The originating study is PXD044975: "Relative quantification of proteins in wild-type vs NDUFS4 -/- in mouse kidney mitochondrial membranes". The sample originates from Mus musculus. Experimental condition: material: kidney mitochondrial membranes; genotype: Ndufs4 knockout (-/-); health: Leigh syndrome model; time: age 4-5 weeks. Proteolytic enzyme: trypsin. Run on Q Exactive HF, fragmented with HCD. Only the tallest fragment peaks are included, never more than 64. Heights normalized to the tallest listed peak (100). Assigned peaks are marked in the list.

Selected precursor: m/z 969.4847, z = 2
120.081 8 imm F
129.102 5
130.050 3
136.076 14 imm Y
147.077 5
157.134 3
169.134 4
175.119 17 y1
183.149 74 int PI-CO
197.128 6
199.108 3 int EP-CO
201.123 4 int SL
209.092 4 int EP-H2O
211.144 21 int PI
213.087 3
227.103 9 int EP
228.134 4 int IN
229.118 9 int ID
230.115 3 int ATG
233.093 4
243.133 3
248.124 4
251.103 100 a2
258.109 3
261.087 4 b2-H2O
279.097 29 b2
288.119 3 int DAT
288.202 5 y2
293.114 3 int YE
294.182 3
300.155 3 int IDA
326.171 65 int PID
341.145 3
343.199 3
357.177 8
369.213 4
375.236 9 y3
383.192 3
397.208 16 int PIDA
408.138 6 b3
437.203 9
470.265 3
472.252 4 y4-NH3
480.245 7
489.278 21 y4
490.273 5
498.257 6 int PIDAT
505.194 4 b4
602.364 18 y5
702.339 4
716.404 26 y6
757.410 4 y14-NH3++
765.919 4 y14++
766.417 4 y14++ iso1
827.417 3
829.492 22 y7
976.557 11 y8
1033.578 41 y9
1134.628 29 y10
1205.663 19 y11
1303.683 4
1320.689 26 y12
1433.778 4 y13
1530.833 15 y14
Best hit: DYEPIDATGFININSLR
How sure: 99%
Calculated mass: 1936.9531 Da; Explained intensity: 87%; Taxon: Mus musculus; Observed mass: 1936.955 Da; Peptide ends: one end was not made by the enzyme